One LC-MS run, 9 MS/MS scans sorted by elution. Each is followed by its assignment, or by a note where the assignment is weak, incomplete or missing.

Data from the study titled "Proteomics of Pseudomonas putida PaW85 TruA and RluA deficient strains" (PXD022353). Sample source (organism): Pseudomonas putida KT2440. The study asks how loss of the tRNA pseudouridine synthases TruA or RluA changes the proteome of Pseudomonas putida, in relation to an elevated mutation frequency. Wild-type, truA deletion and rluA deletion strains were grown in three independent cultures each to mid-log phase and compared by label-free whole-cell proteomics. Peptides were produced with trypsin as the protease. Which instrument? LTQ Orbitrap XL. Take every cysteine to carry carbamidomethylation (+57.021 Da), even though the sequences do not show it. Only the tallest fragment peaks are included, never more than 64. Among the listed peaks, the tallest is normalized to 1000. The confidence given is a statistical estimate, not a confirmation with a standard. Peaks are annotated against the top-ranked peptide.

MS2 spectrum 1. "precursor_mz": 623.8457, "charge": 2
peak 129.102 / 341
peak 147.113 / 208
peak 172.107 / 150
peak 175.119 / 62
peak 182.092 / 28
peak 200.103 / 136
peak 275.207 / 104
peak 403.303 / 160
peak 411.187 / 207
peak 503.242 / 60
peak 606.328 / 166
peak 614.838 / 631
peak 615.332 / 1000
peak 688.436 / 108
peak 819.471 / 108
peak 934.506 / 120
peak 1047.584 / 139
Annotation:
615.332	parent-NH3^2
614.838	parent-H2O^2
129.102	y1-H2O
147.113	y1
411.187	b4-NH3
403.303	y3
172.107	a2
1047.584	y9
200.103	b2
934.506	y8
819.471	y7
688.436	y6
275.207	y2
182.092	b2-H2O
Best hit: QALDMAVDKKK
Assignment confidence: 99%
Lower-ranked matches: none

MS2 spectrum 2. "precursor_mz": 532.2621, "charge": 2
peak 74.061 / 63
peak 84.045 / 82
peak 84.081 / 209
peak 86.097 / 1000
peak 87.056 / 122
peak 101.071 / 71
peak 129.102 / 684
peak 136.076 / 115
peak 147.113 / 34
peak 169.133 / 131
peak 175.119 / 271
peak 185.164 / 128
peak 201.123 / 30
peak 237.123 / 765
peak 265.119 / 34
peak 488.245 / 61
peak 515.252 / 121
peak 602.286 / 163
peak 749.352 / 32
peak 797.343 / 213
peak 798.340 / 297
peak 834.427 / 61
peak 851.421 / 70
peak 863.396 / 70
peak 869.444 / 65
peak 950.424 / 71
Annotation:
86.097	immonium L/I
175.119	y1
602.286	y5
87.056	immonium N
84.045	immonium E-H2O
950.424	y8
863.396	y7
488.245	y4
749.352	y6
201.123	b2
Best hit: LSNFNSPER
Assignment confidence: 99%
Lower-ranked matches: none

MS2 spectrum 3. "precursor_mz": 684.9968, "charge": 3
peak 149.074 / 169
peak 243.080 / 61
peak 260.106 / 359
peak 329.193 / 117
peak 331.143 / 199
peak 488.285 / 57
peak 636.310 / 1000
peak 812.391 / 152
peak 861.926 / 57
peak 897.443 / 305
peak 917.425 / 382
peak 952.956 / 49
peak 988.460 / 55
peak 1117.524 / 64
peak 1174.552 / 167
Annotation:
917.425	y9
260.106	b2
897.443	y17^2
331.143	b3
812.391	y15^2
1117.524	y11
243.080	b2-NH3
488.285	y5
861.926	y16^2
988.460	y10
952.956	y18-NH3^2
Best hit: MQAVLQQHEAQEGDAAAQK
Assignment confidence: 90%
Lower-ranked matches: none

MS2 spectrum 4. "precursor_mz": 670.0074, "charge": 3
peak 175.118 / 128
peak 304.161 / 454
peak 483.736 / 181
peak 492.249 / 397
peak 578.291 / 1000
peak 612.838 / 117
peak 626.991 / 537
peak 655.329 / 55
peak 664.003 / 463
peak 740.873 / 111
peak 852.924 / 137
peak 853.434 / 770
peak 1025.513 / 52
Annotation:
578.291	y10^2
853.434	b7
626.991	y16^3
664.003	parent-H2O^3
304.161	y2
492.249	y8^2
483.736	y8-NH3^2
852.924	b15^2
175.118	y1
740.873	y13^2
1025.513	b9
Best hit: ELREPLDATPPAEREER
Assignment confidence: 90%
Lower-ranked matches: none

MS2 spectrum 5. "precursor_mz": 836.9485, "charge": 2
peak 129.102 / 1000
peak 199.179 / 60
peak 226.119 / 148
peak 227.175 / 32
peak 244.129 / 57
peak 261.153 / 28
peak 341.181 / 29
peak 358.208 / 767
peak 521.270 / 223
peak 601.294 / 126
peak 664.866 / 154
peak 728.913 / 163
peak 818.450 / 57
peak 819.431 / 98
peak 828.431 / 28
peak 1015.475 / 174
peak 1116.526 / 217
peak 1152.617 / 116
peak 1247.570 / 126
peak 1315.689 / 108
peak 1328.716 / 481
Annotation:
129.102	y1-H2O
358.208	y3
1328.716	y12
521.270	y4
728.913	y13^2
664.866	y12^2
226.119	internal PQ
1152.617	b11
1315.689	b12
244.129	y2-NH3
341.181	y3-NH3
828.431	parent-NH3^2
261.153	y2
Best hit: TDKPQAEVIAVYPNK
Assignment confidence: 90%
Lower-ranked matches: none
Likely interfering peptide: LLAQMTGQQTPEEAR [z=2] - b2 227.175, y5 601.294, y9 1015.475, y10 1116.526, y11 1247.570

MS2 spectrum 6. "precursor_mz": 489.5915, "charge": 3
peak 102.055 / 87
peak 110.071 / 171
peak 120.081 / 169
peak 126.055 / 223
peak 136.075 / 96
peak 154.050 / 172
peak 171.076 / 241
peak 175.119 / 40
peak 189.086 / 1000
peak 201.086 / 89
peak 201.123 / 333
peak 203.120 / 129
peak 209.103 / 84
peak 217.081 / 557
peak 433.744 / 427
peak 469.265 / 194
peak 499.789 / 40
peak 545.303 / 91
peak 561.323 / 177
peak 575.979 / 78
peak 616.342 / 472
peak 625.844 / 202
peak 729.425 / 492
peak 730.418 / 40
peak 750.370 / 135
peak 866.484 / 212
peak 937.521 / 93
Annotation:
189.086	a2
217.081	b2
729.425	y7
616.342	y6
433.744	y8^2
866.484	y8
625.844	y12^2
469.265	y9^2
561.323	y11^2
110.071	immonium H
937.521	y9
545.303	y5
201.086	internal EA
102.055	immonium E
209.103	internal AH
Best hit: SEEAIAHLAELARG
Assignment confidence: 99%
Lower-ranked matches: none

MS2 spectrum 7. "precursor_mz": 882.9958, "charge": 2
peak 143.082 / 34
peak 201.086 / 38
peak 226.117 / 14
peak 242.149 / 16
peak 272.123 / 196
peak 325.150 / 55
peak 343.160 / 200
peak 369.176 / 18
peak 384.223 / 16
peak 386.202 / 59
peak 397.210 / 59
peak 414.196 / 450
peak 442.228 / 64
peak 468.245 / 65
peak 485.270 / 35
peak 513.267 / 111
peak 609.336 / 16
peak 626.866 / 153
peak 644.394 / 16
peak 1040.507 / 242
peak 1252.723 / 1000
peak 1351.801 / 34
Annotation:
1252.723	y12
414.196	b5
343.160	b4
272.123	b3
626.866	y12^2
513.267	b6
386.202	a5
325.150	b4-H2O
201.086	internal AE
485.270	a6
1351.801	y13
143.082	b2
609.336	internal PQAQAI
384.223	internal AQAI
644.394	y6
242.149	internal AAV
226.117	internal PQ
Best hit: AAEAAVPQAQAILVDAVK
Assignment confidence: 80%
Lower-ranked matches: AAEAAVPQAQALLVDAVK (10%)
The sequence fits with Ile and with Leu.

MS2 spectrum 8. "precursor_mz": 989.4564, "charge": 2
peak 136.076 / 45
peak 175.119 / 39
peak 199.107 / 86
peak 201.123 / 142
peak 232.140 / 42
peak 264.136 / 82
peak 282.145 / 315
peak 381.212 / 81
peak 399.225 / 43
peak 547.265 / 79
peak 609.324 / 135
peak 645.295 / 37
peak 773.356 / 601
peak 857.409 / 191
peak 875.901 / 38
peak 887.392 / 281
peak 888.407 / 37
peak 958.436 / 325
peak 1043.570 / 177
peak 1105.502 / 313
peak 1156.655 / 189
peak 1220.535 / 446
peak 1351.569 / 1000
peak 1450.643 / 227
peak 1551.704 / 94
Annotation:
1351.569	y11
773.356	y6
1220.535	y10
958.436	y8
1105.502	y9
887.392	y7
1450.643	y12
201.123	a2
609.324	b6-H2O
1551.704	y13
199.107	internal PT
547.265	y4
399.225	internal PTTV
232.140	y2
175.119	y1
645.295	internal PTTVMD
Best hit: DLPTTVMDFANPEWEGR
Assignment confidence: 99%
Lower-ranked matches: none

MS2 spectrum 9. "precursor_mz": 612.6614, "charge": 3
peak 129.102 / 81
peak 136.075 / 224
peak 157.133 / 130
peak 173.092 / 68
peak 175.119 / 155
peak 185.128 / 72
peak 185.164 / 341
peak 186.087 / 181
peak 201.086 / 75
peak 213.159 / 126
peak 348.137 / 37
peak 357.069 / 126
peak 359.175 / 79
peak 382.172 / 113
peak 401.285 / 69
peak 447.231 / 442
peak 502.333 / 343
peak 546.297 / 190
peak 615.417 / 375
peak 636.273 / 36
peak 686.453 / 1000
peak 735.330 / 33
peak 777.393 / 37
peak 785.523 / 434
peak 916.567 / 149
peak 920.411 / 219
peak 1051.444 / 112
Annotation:
686.453	y6
785.523	y7
615.417	y5
502.333	y4
136.075	immonium Y
920.411	b9
186.087	internal GQ
175.119	y1
916.567	y8
157.133	internal AL-CO
1051.444	b10
359.175	internal QMV
185.128	internal AL
401.285	y3
735.330	b7
Best hit: YGSEQAVGQMVALTLLR
Assignment confidence: 99%
Lower-ranked matches: none